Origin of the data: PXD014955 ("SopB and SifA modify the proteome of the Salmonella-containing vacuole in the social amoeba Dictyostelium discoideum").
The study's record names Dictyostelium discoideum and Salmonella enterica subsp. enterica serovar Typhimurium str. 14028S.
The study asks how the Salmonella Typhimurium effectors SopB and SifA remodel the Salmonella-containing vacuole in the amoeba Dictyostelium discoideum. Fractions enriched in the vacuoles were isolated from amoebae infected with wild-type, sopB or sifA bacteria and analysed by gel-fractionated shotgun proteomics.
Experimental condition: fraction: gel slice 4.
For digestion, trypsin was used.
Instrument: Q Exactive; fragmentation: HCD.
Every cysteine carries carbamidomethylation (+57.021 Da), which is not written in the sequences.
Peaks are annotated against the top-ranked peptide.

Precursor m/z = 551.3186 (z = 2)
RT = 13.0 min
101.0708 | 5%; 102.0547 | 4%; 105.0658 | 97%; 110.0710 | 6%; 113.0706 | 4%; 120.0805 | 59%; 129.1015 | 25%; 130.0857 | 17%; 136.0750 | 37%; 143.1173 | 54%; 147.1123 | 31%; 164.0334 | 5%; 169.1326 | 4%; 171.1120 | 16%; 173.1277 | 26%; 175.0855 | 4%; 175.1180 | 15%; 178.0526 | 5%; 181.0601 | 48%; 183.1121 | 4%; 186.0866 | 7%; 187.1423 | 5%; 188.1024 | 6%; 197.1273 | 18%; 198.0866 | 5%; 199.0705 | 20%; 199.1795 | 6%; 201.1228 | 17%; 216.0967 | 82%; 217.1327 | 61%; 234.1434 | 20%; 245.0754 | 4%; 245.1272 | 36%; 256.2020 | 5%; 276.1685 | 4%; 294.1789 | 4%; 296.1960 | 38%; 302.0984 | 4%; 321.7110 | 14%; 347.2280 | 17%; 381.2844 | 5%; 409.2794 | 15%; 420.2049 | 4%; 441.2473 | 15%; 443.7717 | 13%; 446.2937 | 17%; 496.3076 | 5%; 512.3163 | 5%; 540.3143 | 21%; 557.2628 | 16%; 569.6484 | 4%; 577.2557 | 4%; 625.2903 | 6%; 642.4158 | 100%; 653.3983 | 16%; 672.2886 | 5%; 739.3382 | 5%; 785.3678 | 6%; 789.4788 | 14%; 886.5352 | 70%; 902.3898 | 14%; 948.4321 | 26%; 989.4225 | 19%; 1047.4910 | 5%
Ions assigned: immonium Q at 101.07, immonium F at 120.08, y1-H2O+ at 129.10, y1-NH3+ at 130.09, y1+ at 147.11, int(PV-CO) at 169.13, int(IS-CO) at 173.13, int(IS-H2O) at 183.11, a2+ at 188.10, int(PV) at 197.13, b2-H2O+ at 198.09, b2-NH3+ at 199.07, int(IS) at 201.12, b2+ at 216.10, int(PF-CO) at 217.13, y2+ at 234.14, int(PF) at 245.13, int(PVV) at 296.20, y6++ at 321.71, y3+ at 347.23, int(PVVI) at 409.28, int(PFPV) at 441.25, y8++ at 443.77, y4+ at 446.29, int(PVVIS) at 496.31, int(PFPVV) at 540.31, b5+ at 557.26, y6+ at 642.42, int(PFPVVI) at 653.40, y7+ at 789.48, y8+ at 886.54
Putative IDs:
  SQPFPVVISK (very high)
PTMs: none
Molecular formula: C52H84N12O14
Precursor mass error: -0.3 ppm
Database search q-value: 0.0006
Source protein: Signal transducer and activator of transcription A (dstA, O00910)
Neutral mass: 1100.623 Da
Order not shown by the fragments: S1-Q2